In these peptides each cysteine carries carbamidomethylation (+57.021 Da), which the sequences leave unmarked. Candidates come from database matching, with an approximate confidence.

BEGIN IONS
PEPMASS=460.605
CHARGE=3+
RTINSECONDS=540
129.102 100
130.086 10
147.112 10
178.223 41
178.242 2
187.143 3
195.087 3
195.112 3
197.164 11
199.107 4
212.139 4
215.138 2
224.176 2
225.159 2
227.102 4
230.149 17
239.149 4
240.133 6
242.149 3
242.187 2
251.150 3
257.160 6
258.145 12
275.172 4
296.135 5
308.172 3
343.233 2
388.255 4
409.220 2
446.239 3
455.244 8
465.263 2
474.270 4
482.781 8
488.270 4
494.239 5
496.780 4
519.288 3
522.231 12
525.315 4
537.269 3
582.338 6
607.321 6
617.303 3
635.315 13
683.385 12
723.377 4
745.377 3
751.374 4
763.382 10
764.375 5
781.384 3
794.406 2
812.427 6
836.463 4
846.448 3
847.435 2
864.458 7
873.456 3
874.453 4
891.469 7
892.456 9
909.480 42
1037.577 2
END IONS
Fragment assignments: y1-H2O 129.102, y8 909.480, internal PETGHL 635.315, y2-NH3 258.145, internal PETGH 522.231, y6 683.385, y1 147.112, y1-NH3 130.086, y8-NH3 892.456, y8++ 455.244, y8-H2O 891.469, y7 812.427, y2-H2O 257.160, y5 582.338, internal TGH 296.135, y2 275.172, y3 388.255, b9-NH3++ 488.270, y4 525.315, b9++ 496.780, y9++ 519.288, internal GHL 308.172, y8-H2O++ 446.239, b2-NH3 225.159, b3 343.233, internal TGHL 409.220, y9 1037.577, b2-H2O 224.176, b2 242.187
Peptide matches:
* KLTKPETGHLQK - 99%
Modified residues: none
Calculated mass: 1378.7932 Da
Matched intensity: 61%
Measured neutral mass: 1378.793 Da

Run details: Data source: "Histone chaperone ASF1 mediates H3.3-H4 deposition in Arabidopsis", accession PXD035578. The biological material was derived from Arabidopsis thaliana. Sample details: strain: Col-0; method: IP-MS, 140 min gradient, Orbitrap. The digesting enzyme was trypsin. MS2 fragmentation method: HCD.